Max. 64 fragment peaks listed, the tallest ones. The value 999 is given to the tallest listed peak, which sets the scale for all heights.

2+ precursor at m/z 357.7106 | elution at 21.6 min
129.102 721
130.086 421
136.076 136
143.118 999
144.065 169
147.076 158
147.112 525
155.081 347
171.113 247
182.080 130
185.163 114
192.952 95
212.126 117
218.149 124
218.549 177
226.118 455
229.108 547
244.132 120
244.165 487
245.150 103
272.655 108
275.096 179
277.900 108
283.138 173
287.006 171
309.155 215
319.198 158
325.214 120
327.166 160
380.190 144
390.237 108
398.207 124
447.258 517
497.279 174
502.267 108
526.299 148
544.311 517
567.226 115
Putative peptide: AVPGATAK
Certainty: 0.99
Modified residues: none
Formula: C31H55N9O10
Calculated mass: 713.4072 Da
Precursor mass error: -0.8 ppm
Matched intensity: 63%
Cleavages seen: 6 of 7
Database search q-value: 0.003
Cleavage: one end was not made by the enzyme
Ion assignments:
  129.102 y1-H2O
  130.086 y1-NH3
  143.118 a2
  147.112 y1
  155.081 internal PG
  171.113 b2
  218.149 y2
  226.118 internal PGA
  244.132 internal ATA
  272.655 y6^2
  319.198 y3
  327.166 internal PGAT
  390.237 y4
  398.207 internal PGATA
  447.258 y5
  497.279 b6
  526.299 y6-H2O
  544.311 y6

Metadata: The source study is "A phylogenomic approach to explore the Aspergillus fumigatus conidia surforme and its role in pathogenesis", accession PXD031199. Experimental condition: material: conidial surface peptides (trypsin shaving); medium: potato dextrose agar. The protease used was trypsin. Acquired on Q Exactive HF.